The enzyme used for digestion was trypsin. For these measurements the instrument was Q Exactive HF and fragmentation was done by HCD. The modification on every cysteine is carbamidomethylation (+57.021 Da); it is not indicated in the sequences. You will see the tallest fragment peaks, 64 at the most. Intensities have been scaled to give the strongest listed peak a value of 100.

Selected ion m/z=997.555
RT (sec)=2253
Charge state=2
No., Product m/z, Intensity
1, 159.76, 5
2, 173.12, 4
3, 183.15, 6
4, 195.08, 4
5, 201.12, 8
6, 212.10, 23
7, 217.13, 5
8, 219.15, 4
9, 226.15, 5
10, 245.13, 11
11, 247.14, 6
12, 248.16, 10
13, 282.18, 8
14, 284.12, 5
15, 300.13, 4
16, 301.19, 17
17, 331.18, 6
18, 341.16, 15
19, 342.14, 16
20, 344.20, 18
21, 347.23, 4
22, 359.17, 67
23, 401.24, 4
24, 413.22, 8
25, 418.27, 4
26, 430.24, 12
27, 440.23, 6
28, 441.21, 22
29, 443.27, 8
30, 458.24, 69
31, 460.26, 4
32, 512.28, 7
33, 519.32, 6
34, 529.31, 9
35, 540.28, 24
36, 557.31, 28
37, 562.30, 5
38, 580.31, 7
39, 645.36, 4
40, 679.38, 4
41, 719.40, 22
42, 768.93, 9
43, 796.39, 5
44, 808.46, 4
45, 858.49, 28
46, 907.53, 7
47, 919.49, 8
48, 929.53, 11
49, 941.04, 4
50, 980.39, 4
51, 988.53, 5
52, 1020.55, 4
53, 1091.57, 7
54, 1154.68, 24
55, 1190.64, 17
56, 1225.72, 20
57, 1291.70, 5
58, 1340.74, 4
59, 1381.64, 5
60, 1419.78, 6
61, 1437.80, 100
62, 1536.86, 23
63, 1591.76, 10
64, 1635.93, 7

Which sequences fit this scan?
NPFVVPDAPKAPEITAVTK, high, 99%

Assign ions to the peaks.
b2-NH3+	195.08
internal PF	245.13
internal FV	247.14
a3+	331.18
b3-H2O+	341.16
b3-NH3+	342.14
internal PFV	344.20
y3+	347.23
b3+	359.17
y4-NH3+	401.24
y4+	418.27
a4+	430.24
b4-H2O+	440.23
b4-NH3+	441.21
internal PFVV	443.27
b4+	458.24
y5+	519.32
y10++	529.31
b5-NH3+	540.28
b5+	557.31
internal PDAPKA	580.31
y14++	719.40
y15++	768.93
y8+	858.49
y9+	929.53
y11+	1154.68
y12+	1225.72
y13+	1340.74
y14-H2O+	1419.78
y14+	1437.80
y15+	1536.86
y16+	1635.93

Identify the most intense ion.
The peak at m/z 1437.80 is assigned to y14+, which represents the last 14 residues (PDAPKAPEITAVTK), charge 1+.